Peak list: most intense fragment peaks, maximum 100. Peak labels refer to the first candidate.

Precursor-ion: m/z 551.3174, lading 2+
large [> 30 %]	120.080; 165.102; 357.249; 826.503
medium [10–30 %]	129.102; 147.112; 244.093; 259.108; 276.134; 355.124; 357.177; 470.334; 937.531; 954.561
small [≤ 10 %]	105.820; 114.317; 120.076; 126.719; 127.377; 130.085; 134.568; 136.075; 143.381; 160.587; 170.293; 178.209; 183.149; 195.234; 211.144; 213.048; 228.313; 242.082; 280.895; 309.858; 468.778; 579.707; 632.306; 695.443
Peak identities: {"147.112": "y1", "357.249": "y3", "470.334": "y4", "826.503": "y7", "954.561": "y8", "276.134": "b2", "632.306": "b5", "129.102": "y1-H2O", "130.085": "y1-NH3", "468.778": "y8-H2O(2+)", "259.108": "b2-NH3", "183.149": "int LP-CO", "211.144": "int LP", "244.093": "int QD", "357.177": "int DQI", "120.080": "imm(F)"}
Best hit: FQDQILPLK (near certain, 99%)
Formula: C52H84N12O14
Organism: Flavobacterium johnsoniae
Neutral mass: 1100.620 Da

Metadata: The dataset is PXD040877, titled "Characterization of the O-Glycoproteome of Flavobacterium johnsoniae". Sampled organism(s): Flavobacterium johnsoniae UW101. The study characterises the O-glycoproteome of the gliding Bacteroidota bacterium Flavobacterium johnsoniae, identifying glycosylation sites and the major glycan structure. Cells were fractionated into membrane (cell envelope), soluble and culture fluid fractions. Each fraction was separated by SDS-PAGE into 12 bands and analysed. Recorded for this sample: strain: UW101; extract: SDS-PAGE gel bands, trypsin digest. Digested with trypsin. Acquisition was done on Orbitrap Fusion Lumos.